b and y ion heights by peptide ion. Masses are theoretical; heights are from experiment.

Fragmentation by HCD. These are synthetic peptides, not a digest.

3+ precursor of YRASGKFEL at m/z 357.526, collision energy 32
1) 132.1019 = 100 (y1)
2) 320.1717 = 78 (b2)
3) 391.2088 = 25 (b3)
4) 405.7165 = 33 (b7^2+)
5) 454.2534 = 8 (y8^2+)
6) 470.2378 = 22 (b8^2+)
7) 478.2408 = 11 (b4)
8) 535.2623 = 93 (b5)
9) 663.3573 = 71 (b6)

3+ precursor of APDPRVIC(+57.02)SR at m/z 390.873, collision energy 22
1) 169.0972 = 3 (b2)
2) 175.1190 = 1 (y1)
3) 211.5945 = 1 (y3^2+)
4) 262.1510 = 1 (y2)
5) 269.1426 = 1 (b5^2+)
6) 284.1241 = 8 (b3)
7) 318.6768 = 1 (b6^2+)
8) 375.2189 = 1 (b7^2+)
9) 395.7213 = 1 (y6^2+)
10) 422.1816 = 1 (y3)
11) 444.2476 = 100 (y7^2+)
12) 501.7611 = 9 (y8^2+)
13) 537.2780 = 1 (b5)
14) 550.2875 = 15 (y9^2+)
15) 634.3341 = 1 (y5)
16) 636.3464 = 1 (b6)

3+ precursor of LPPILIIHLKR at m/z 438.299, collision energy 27
1) 175.1190 = 4 (y1)
2) 211.1441 = 24 (b2)
3) 277.1821 = 2 (y4^2+)
4) 303.2139 = 1 (y2)
5) 308.1969 = 1 (b3)
6) 333.7241 = 1 (y5^2+)
7) 390.2661 = 2 (y6^2+)
8) 416.2980 = 4 (y3)
9) 421.2809 = 1 (b4)
10) 446.8082 = 15 (y7^2+)
11) 503.3502 = 7 (y8^2+)
12) 534.3650 = 2 (b5)
13) 551.8766 = 100 (y9^2+)
14) 553.3569 = 10 (y4)
15) 600.4030 = 18 (y10^2+)
16) 647.4490 = 1 (b6)
17) 666.4410 = 12 (y5)
18) 779.5250 = 9 (y6)
19) 892.6091 = 13 (y7)
20) 1005.6932 = 1 (y8)